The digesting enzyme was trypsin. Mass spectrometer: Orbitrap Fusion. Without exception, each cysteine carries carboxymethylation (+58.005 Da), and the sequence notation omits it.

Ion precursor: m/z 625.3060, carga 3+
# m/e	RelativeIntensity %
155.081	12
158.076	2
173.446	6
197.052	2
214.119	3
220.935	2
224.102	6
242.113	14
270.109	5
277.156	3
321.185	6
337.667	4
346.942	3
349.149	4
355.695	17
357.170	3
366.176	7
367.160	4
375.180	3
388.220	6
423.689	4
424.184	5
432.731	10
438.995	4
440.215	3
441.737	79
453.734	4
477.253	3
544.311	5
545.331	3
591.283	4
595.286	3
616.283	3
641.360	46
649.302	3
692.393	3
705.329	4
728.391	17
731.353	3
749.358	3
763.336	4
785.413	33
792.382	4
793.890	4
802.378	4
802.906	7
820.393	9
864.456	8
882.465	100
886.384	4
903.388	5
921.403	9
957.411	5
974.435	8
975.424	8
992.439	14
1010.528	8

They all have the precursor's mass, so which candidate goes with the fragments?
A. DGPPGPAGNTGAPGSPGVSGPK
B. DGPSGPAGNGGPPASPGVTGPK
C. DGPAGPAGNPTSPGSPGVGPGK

Chosen: A (DGPPGPAGNTGAPGSPGVSGPK).

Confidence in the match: very strong
Annotated peaks:
y10 882.465
y10^2 441.737
y7 641.360
y9 785.413
y8 728.391
y8-H2O^2 355.695
b12 992.439
a3 242.113
GP internal 155.081
y10-H2O^2 432.731
b11 921.403
b12-H2O 974.435
b12-NH3 975.424
y10-H2O 864.456
y12 1010.528
y19^2 802.906
y4 388.220
y7^2 321.185
b11-H2O 903.388
b3 270.109
b5 424.184
y6 544.311
b4 367.160
y19-H2O^2 793.890
b9 763.336
b4-H2O 349.149
y11^2 477.253
b8 649.302